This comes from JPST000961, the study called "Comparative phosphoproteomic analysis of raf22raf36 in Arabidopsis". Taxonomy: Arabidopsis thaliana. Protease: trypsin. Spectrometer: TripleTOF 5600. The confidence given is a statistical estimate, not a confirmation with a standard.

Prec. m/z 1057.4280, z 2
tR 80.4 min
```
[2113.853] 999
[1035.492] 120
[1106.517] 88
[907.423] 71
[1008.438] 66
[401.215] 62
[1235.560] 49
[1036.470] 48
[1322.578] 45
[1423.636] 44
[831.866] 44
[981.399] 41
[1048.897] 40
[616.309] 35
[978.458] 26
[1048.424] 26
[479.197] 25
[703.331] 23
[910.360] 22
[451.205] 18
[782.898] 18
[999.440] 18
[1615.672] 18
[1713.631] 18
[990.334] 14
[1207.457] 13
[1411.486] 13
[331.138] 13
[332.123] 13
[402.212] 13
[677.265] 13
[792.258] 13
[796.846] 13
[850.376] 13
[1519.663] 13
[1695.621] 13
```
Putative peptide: FDS(ph)FNTSEAGAGFSSQPER
Confidence in the match: 98%
Chemical formula: C87H125N24O36P | Precursor error: -0.5 ppm | Intensity explained: 89% | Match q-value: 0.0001 | Precursor neutral mass: 2112.841 Da
Ion assignments:
332.123 → b3-98
401.215 → y3
479.197 → b4-98
616.309 → y5
703.331 → y6
792.258 → b6
907.423 → y8
910.360 → b8-98
978.458 → y9
981.399 → b9-98
990.334 → b8-18
1008.438 → parent-98^2
1035.492 → y10
1048.424 → parent-18^2
1048.897 → parent-17^2
1106.517 → y11
1235.560 → y12
1322.578 → y13
1423.636 → y14
1519.663 → y15-18
1615.672 → b16-98
1695.621 → b16-18
1713.631 → b16
2113.853 → parent